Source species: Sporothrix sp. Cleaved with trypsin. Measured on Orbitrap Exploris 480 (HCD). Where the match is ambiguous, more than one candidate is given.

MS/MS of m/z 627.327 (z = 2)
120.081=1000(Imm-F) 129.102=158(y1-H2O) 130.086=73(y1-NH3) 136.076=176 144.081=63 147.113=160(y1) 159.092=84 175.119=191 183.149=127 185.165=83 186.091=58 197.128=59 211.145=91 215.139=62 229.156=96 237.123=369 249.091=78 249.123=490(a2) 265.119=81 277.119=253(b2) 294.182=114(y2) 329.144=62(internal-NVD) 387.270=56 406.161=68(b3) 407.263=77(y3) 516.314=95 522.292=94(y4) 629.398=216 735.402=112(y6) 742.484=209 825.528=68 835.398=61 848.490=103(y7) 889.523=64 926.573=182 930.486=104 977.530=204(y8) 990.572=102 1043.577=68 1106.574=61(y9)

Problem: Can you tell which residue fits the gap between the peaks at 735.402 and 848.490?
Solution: Observed 113.088, residue mass 113.084, matched to leucine or isoleucine (L/I).

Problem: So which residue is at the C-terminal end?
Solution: K (lysine).

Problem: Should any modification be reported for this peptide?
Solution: No, nothing to report.

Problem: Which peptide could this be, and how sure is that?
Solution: FEELNVDLFK 99%

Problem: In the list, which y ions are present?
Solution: y1, y2, y3, y4, y6, y7, y8 and y9.

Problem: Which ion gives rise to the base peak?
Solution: The ion Imm-F accounts for m/z 120.081: the immonium ion of phenylalanine.

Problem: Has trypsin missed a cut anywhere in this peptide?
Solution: No site was missed.

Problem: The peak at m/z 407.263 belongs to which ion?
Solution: That peak, m/z 407.263, is y3: the last 3 residues (LFK), charge 1+.